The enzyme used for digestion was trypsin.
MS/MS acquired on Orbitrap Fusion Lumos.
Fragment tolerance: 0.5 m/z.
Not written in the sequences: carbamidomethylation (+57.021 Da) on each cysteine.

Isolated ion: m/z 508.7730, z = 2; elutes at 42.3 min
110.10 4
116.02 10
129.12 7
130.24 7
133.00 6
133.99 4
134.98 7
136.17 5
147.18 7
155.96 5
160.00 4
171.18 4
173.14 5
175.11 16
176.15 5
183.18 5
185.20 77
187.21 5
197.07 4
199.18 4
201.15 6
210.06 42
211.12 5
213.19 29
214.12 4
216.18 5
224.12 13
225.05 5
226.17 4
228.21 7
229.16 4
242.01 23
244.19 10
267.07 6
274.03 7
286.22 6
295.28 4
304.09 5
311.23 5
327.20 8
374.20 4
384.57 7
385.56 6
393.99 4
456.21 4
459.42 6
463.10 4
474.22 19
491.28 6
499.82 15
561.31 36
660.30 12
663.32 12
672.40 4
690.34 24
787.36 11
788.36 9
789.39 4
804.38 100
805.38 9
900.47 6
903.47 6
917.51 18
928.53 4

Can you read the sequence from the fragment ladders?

Precursor m/z 508.7730 at 2+ works out to 1015.531 Da neutral mass.

y ladder, read from the C-terminal end, beginning with water plus a proton (19.018):
y1 175.11: +156.09 = R
y2 304.09: +128.98 = E
y4 474.22: +170.13 = a mass that would fit A + V, or G + L/I
y5 561.31: +87.09 = S
y6 690.34: +129.03 = E
y7 804.38: +114.04 = N
y8 917.51: +113.13 = L/I
From the final y ion to the full peptide (MH+): 99.03 = V

b series, N-terminal end first, starting from the mass of a proton (1.007):
b2 213.19: +212.18 = a mass that would fit D + P, or L/I + V
b3 327.20: +114.01 = N

What the steps support is VLNES<gap 170.13>ER; they leave the rest open. Leu and Ile weigh the same, so both are written L.

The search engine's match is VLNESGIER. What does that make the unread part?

- GI: calculated 170.106, observed 170.13
Peptide mass: 1015.530 Da (calculated).

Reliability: confident
Annotated peaks: 804.38 (y7), 185.20 (a2), 561.31 (y5), 213.19 (b2), 690.34 (y6), 474.22 (y4), 917.51 (y8), 175.11 (y1), 499.82 (parent-H2O++), 787.36 (y7-NH3), 805.38 (y7 13C), 327.20 (b3), 286.22 (y2-H2O), 900.47 (y8-NH3), 304.09 (y2), 672.40 (y6-H2O)